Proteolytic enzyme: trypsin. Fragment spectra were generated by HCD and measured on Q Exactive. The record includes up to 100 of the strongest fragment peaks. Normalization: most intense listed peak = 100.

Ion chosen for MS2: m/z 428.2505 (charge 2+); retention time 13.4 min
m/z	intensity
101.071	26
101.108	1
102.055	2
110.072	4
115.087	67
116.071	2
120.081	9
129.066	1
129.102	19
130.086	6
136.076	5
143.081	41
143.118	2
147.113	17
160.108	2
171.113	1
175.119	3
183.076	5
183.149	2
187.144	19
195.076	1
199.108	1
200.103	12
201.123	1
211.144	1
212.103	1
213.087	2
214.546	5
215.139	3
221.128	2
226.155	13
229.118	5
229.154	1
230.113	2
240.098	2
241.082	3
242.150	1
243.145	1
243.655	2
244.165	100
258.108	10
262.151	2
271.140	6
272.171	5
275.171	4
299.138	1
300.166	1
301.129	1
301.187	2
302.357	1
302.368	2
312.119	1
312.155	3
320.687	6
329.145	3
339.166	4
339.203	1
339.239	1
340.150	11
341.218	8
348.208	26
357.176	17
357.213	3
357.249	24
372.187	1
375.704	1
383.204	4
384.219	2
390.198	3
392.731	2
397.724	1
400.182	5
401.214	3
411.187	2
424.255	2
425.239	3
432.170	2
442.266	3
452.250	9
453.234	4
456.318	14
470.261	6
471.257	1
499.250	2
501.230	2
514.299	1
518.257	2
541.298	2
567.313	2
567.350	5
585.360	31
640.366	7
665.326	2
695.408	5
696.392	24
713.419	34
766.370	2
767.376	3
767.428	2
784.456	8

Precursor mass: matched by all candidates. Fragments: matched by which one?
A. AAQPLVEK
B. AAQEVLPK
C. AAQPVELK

B
Count of matched b and y ions: 8 for A, 13 for B and 8 for C.

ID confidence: very high
Fragment annotation: 101.071: imm(Q); 101.108: imm(K); 102.055: imm(E); 115.087: a2; 129.102: y1-H2O; 130.086: y1-NH3; 143.081: b2; 147.113: y1; 183.149: internal-LP-CO; 200.103: internal-AQ; 201.123: internal-EV-CO; 211.144: internal-LP; 226.155: y2-H2O; 229.118: internal-EV; 230.113: internal-QE-CO; 240.098: internal-QE-H2O; 243.145: a3; 244.165: y2; 258.108: internal-QE; 271.140: b3; 329.145: internal-AQE; 339.166: internal-QEV-H2O; 339.239: y3-H2O; 348.208: y6-H2O(2+); 357.176: internal-QEV; 357.213: y6(2+); 357.249: y3; 372.187: a4; 384.219: y7-NH3(2+); 392.731: y7(2+); 400.182: b4; 456.318: y4; 470.261: internal-QEVL; 471.257: a5; 499.250: b5; 567.350: y5-H2O; 585.360: y5; 695.408: y6-H2O; 696.392: y6-NH3; 713.419: y6; 767.428: y7-NH3; 784.456: y7
Probable co-eluting peptide: KGNTITFQDGAK [z=3] - 275.171: y3; 300.166: b3; 390.198: y4; 401.214: b4; 514.299: b5; 518.257: y5; 665.326: y6; 766.370: y7